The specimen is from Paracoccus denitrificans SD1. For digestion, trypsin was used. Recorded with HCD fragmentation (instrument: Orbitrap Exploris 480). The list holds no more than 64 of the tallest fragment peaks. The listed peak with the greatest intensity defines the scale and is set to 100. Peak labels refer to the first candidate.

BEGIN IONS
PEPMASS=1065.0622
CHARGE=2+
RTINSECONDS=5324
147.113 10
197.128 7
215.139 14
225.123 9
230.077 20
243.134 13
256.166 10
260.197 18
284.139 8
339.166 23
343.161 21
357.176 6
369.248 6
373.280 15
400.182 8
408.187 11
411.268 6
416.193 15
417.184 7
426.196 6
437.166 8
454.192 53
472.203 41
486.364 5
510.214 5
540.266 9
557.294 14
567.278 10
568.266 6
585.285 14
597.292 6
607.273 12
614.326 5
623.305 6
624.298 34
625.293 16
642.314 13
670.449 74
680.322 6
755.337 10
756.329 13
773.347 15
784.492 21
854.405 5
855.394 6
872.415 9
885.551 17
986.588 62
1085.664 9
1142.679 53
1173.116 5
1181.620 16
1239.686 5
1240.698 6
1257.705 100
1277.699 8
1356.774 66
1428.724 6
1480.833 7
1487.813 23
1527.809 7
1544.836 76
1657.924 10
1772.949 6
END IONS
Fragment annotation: 147.113 is y1, 215.139 is a2, 225.123 is b2-H2O, 230.077 is int ND, 243.134 is b2, 260.197 is y2, 339.166 is b3-H2O, 343.161 is int LND, 357.176 is b3, 373.280 is y3, 400.182 is int NDLG, 454.192 is b4-H2O, 472.203 is b4, 486.364 is y4, 557.294 is a5, 567.278 is b5-H2O, 568.266 is b5-NH3, 585.285 is b5, 624.298 is b6-H2O, 642.314 is b6, 670.449 is y6, 755.337 is b7-H2O, 756.329 is b7-NH3, 773.347 is b7, 784.492 is y7, 854.405 is b8-H2O, 855.394 is b8-NH3, 872.415 is b8, 986.588 is y9, 1085.664 is y10, 1142.679 is y11, 1239.686 is y12-H2O, 1240.698 is y12-H2O iso1, 1257.705 is y12, 1356.774 is y13, 1487.813 is y14, 1527.809 is y15-NH3, 1544.836 is y15, 1657.924 is y16, 1772.949 is y17
Sequence: ELNDLGMVDGVTTNPSLILK
Reliability: 99%
Other contenders: none close
Modified residues: none
Formula: C92H157N23O32S
Error: +0.6 ppm
Bond coverage: 16 of 19
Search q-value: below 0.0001
Protein match: Probable transaldolase (tal, A1B4Z2)
Protein positions: 15-34
Taxon: Paracoccus denitrificans
Observed mass: 2128.110 Da